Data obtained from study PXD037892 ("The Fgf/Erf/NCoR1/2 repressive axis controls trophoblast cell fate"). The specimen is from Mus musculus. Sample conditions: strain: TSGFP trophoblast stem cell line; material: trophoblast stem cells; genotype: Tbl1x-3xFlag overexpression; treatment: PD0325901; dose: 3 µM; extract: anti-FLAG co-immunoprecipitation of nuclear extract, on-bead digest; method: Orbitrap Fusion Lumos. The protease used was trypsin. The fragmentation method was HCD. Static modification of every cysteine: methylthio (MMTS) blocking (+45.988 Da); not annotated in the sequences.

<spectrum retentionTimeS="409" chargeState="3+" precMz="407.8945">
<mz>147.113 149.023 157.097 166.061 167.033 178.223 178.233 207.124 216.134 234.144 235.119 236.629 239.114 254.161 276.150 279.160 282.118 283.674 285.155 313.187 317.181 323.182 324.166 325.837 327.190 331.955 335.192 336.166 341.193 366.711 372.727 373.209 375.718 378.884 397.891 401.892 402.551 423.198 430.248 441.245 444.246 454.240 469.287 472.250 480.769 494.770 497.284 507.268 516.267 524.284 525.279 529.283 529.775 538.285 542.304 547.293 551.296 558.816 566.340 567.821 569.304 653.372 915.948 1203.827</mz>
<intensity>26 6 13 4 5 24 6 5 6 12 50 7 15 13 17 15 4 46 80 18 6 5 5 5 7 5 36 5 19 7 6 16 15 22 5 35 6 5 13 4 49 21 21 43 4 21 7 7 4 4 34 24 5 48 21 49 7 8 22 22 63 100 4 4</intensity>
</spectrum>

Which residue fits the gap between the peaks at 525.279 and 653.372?
The gap comes to 128.093. The residue that fits is lysine (K), residue mass 128.095.

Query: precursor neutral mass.
The neutral mass is 1220.662 Da, from (m/z − 1.00728) × 3.

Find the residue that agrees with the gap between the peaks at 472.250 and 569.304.
Subtraction gives 97.054, which matches the residue mass of proline (P) (97.053).

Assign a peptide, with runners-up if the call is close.
SPRPSKPHTSK (prob. 99%)

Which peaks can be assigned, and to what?
147.113 y1 | 234.144 y2 | 335.192 y3 | 472.250 y4 | 236.629 y4++ | 569.304 y5 | 285.155 y5++ | 441.245 y8++ | 567.821 y10++ | 378.884 y10+++ | 341.193 b3 | 525.279 b5 | 653.372 b6 | 327.190 b6++ | 375.718 b7++ | 444.246 b8++ | 494.770 b9++ | 538.285 b10++ | 216.134 y2-H2O | 317.181 y3-H2O | 454.240 y4-H2O | 551.296 y5-H2O | 276.150 y5-H2O++ | 558.816 y10-H2O++ | 323.182 b3-H2O | 324.166 b3-NH3 | 507.268 b5-H2O | 366.711 b7-H2O++ | 529.283 b10-H2O++ | 529.775 b10-NH3++ | 157.097 a2 | 497.284 a5 | 401.892 parent-H2O+++ | 207.124 int. PH-CO | 235.119 int. PH | 239.114 int. HT | 254.161 int. PR | 313.187 int. PSK | 336.166 int. PHT | 423.198 int. PHTS | 469.287 int. RPSK | 566.340 int. PRPSK